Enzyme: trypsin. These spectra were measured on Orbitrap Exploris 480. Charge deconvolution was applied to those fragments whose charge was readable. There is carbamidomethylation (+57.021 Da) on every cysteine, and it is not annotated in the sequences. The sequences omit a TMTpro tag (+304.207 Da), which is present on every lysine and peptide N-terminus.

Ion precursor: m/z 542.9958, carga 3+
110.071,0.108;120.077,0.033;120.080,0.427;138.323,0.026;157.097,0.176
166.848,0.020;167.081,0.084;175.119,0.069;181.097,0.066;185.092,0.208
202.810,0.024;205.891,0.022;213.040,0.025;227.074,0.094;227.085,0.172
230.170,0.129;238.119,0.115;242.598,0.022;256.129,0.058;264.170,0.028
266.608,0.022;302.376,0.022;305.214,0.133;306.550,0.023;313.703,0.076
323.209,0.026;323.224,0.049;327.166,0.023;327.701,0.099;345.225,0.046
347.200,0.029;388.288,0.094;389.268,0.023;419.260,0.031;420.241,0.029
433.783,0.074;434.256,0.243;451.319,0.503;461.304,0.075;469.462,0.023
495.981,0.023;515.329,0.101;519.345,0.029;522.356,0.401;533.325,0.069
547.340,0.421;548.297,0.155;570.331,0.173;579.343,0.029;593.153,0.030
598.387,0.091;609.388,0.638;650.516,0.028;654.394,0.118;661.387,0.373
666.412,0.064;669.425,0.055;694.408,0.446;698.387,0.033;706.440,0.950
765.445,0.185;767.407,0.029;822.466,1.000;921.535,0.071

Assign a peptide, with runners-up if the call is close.
1) ELFAGVPSAK (prob. 0.99)

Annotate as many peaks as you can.
451.32 [y1]; 522.36 [y2]; 609.39 [y3]; 706.44 [y4]; 434.26 [b1]; 547.34 [b2]; 694.41 [b3]; 765.45 [b4]; 822.47 [b5]; 921.54 [b6]; 519.35 [a2]; 666.41 [a3]; 157.10 [internal-GV]; 167.08 [internal-PS-H2O]; 185.09 [internal-PS]; 238.12 [internal-PSA-H2O]; 256.13 [internal-PSA]; 120.08 [imm F]; 305.21 [intact tag]

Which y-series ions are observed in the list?
y1, y2, y3 and y4.

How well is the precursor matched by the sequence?
The expected m/z is 542.9952, making the error +1.1 ppm.

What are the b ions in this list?
b1, b2, b3, b4, b5 and b6.

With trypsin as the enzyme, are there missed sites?
Count: 0.